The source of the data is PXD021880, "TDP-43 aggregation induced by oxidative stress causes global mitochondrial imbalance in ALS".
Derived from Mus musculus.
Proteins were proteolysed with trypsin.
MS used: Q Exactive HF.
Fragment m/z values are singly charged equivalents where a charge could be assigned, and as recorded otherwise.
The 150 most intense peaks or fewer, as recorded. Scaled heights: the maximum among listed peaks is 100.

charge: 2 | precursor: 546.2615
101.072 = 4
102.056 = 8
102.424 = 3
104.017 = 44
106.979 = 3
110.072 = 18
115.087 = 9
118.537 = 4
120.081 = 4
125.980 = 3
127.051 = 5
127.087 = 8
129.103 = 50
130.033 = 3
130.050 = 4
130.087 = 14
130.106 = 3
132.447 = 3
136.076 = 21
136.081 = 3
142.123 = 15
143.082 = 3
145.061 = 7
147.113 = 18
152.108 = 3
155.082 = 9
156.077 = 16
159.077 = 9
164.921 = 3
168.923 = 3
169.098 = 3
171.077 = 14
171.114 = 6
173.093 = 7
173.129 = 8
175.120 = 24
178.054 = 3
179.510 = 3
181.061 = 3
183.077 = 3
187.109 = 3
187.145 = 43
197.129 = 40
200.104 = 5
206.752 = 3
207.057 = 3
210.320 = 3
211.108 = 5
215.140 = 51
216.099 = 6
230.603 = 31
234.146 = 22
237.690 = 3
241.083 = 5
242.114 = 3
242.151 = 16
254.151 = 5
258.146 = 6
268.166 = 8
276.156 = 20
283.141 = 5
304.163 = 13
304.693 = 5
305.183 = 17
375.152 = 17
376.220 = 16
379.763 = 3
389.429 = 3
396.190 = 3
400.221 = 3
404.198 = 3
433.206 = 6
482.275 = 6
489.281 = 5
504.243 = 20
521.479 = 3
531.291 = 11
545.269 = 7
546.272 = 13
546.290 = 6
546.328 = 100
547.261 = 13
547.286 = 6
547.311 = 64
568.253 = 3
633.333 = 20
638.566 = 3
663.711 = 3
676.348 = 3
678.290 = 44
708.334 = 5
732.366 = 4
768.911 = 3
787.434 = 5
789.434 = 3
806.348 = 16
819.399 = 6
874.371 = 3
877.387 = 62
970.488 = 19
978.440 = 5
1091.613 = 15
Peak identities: 877.387 [y7+], 215.140 [b2+], 678.290 [y5+], 187.145 [a2+], 197.129 [b2-H2O+], 175.120 [y1+], 504.243 [y4+], 806.348 [y6+], 304.163 [y2+], 268.166 [b3-H2O+], 102.056 [immonium E], 433.206 [y3+], 978.440 [y8+], 101.072 [immonium Q]
Hits:
1. LTAQC[Propionamide]AEER | very likely
Modifications: propionamide on C5
Formula: C43H74N14O17S
Calculated mass: 1090.5077 Da
Precursor error: +0.7 ppm
Species: Mus musculus